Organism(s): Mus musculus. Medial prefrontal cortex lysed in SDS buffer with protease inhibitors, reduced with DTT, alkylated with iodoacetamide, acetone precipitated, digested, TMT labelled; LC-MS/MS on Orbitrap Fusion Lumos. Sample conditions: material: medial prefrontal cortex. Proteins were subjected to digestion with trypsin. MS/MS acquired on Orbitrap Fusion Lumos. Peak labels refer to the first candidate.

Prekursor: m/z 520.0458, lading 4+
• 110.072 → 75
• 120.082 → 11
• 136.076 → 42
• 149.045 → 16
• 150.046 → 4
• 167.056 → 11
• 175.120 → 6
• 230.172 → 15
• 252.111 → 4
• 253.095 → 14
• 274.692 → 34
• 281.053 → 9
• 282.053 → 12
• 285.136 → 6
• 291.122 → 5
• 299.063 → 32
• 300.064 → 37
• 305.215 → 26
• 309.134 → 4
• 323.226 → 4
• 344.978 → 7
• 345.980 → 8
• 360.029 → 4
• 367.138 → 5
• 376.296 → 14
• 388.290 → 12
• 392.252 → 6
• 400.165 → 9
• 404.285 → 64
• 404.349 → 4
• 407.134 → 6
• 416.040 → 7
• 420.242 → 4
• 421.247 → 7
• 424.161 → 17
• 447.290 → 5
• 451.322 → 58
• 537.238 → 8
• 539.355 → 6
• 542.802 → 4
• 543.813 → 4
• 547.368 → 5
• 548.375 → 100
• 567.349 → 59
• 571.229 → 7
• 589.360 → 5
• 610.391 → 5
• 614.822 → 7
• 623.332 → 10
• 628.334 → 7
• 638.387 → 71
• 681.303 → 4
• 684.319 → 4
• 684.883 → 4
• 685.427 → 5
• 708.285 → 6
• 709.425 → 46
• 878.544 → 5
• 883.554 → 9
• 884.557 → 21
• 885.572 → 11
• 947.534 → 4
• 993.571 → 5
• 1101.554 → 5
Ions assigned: 451.322: y1 +K(tmtpro) | 548.375: y2 +P | 274.692: y2++ | 947.534: y5 +DFH | 542.802: y6++ +H | 628.334: y8++ +GN | 404.285: b1 +(tmtpro)-V | 567.349: b2 +Y | 638.387: b3 +A | 709.425: b4 +A | 993.571: b7 +LGN | 623.332: b9++ +HD | 614.822: b9-NH3++ | 539.355: a2 | 610.391: a3 | 252.111: internal NH | 253.095: internal HD | 285.136: internal FH | 309.134: internal GNH | 367.138: internal NHD | 400.165: internal HDF | 424.161: internal GNHD | 110.072: imm(H) | 120.082: imm(F) | 136.076: imm(Y) | 305.215: cleaved tag
ID: (tmtpro)-VYAALGNHDFHPK(tmtpro) (confident, 99%)
PTMs: a TMTpro tag on the N-terminus and a TMTpro tag on K13 | Elemental formula: C84[13C]14H147N21[15N]4O24 | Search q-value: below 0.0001 | Order not shown by the fragments: G6-N7, F10-H11